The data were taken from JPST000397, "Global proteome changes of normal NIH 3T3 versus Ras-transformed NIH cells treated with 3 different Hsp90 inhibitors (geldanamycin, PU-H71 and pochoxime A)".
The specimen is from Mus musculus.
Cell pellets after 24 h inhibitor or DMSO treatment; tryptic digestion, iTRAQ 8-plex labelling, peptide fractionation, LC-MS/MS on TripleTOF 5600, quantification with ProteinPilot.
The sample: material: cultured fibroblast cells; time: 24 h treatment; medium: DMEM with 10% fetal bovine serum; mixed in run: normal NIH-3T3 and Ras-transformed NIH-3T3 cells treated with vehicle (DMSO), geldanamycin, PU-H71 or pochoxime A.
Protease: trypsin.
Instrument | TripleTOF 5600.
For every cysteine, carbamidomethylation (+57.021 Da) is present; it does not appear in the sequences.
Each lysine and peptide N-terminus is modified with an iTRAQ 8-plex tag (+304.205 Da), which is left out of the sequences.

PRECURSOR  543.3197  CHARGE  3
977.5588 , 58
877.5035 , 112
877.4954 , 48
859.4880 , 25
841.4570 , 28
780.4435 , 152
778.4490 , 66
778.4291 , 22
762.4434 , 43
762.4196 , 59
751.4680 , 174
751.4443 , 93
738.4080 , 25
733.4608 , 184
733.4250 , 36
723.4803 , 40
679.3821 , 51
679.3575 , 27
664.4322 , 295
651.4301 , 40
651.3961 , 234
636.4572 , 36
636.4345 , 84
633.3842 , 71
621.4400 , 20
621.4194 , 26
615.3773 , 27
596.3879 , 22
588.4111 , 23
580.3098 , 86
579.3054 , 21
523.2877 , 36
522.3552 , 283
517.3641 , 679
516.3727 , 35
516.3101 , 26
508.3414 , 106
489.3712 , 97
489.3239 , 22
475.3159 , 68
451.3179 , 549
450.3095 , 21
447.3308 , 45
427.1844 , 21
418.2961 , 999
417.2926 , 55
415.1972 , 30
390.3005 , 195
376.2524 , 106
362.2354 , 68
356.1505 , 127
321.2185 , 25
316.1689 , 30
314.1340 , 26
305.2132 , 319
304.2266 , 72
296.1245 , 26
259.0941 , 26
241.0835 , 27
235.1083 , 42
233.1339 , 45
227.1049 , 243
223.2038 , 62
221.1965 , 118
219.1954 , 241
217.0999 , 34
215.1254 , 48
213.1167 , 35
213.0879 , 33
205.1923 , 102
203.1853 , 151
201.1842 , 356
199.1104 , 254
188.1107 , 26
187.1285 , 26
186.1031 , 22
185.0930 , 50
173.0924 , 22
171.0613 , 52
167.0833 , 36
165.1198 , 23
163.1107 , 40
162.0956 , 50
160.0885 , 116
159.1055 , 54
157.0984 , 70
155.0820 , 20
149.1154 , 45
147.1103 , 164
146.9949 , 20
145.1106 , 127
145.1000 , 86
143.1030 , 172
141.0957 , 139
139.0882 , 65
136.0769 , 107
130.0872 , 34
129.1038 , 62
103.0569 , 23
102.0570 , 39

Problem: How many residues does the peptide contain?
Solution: Peptide length = 9 residues.

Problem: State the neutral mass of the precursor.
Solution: Neutral mass = 3 × (m/z − 1.00728) = 1626.937 Da.

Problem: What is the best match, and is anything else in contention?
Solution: IVFSPEEAK
Confidence in the match: near certain

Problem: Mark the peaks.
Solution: y1 at 451.3179 | y2 at 522.3552 | y3 at 651.3961 | y4 at 780.4435 | y5 at 877.4954 | b1 at 418.2961 | b2 at 517.3641 | b3 at 664.4322 | b4 at 751.4680 | b6 at 977.5588 | y3-H2O at 633.3842 | y5-H2O at 859.4880 | b4-H2O at 733.4608 | a1 at 390.3005 | a2 at 489.3712 | a3 at 636.4345 | SP-CO internal at 157.0984 | SP-H2O internal at 167.0833 | SP internal at 185.0930 | FS internal at 235.1083 | EE-H2O internal at 241.0835 | EE internal at 259.0941 | SPE-H2O internal at 296.1245 | SPE internal at 314.1340 | PEEA internal at 427.1844 | whole tag at 305.2132